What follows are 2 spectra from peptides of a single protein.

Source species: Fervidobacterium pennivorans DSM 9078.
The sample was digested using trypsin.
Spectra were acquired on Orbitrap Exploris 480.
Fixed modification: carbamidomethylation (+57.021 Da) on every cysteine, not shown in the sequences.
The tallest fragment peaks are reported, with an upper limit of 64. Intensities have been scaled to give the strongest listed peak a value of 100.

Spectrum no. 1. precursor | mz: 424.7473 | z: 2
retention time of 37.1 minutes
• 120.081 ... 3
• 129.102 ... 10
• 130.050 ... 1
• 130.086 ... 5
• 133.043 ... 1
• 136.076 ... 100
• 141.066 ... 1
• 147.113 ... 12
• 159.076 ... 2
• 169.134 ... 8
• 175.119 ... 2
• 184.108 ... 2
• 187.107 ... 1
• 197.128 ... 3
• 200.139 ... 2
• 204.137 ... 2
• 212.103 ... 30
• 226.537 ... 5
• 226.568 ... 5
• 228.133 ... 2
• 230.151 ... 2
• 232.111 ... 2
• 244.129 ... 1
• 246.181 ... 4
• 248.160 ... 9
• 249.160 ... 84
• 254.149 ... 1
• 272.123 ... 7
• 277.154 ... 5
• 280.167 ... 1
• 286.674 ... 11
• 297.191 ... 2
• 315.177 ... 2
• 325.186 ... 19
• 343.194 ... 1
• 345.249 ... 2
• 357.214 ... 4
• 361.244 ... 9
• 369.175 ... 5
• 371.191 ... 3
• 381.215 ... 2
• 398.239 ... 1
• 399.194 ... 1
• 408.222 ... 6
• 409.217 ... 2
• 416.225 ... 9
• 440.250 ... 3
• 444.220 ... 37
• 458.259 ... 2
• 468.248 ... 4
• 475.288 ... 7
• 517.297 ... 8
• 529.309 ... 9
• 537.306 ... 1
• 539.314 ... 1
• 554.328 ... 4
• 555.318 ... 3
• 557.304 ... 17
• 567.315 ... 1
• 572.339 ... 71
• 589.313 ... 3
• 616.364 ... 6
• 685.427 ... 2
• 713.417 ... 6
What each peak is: 147.113 y1 +K, 248.160 y2 +T, 361.244 y3 +L, 475.288 y4 +N, 572.339 y5 +P, 286.674 y5++, 685.427 y6 +I, 277.154 b2 +YI, 129.102 y1-H2O, 130.086 y1-NH3, 230.151 y2-H2O, 458.259 y4-NH3, 554.328 y5-H2O, 555.318 y5-NH3, 249.160 a2, 184.108 internal PN-CO, 200.139 internal NL-CO, 212.103 internal PN, 228.133 internal NL, 325.186 internal IPN, 136.076 imm(Y)
Possible peptides:
* YIPNLTK (very high)

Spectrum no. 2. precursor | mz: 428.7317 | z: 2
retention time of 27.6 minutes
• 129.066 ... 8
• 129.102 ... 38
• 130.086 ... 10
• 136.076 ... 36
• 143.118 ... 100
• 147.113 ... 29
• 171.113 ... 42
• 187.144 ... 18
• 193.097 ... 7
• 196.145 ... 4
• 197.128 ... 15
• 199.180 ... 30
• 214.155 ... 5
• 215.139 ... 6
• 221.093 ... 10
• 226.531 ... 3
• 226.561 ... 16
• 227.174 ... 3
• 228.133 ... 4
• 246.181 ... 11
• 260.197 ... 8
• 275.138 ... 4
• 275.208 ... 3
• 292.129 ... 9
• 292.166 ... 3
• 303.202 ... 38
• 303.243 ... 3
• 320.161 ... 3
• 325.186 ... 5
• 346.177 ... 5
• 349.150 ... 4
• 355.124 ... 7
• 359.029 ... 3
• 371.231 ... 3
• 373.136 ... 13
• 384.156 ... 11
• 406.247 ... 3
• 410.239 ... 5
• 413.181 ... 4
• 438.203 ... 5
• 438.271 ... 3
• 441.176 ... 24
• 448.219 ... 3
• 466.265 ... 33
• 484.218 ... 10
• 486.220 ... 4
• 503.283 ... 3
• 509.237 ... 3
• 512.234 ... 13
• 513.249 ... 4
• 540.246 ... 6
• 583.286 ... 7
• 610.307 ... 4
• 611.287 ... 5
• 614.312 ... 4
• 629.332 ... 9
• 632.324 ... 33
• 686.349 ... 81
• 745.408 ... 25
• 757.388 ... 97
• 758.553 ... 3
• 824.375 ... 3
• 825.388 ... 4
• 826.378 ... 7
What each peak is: 147.113 y1 +K, 246.181 y2 +V, 303.202 y3 +G, 466.265 y4 +Y, 629.332 y5 +Y, 686.349 y6 +G, 757.388 y7 +A, 171.113 b2 +VA, 228.133 b3 +G, 611.287 b6 +YYG, 129.102 y1-H2O, 130.086 y1-NH3, 143.118 a2, 583.286 a6, 129.066 internal AG, 193.097 internal GY-CO, 221.093 internal GY, 292.129 internal AGY, 320.161 internal YGV, 384.156 internal GYY, 441.176 internal GYYG, 136.076 imm(Y)
Possible peptides:
* VAGYYGVK (very high)

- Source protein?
  ABC-type transport system, periplasmic component/surface lipoprotein (Ferpe_0004, H9U9H4).

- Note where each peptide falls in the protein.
  YIPNLTK (66-72), VAGYYGVK (282-289).

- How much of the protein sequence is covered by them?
  15 of 366 residues; coverage 4%.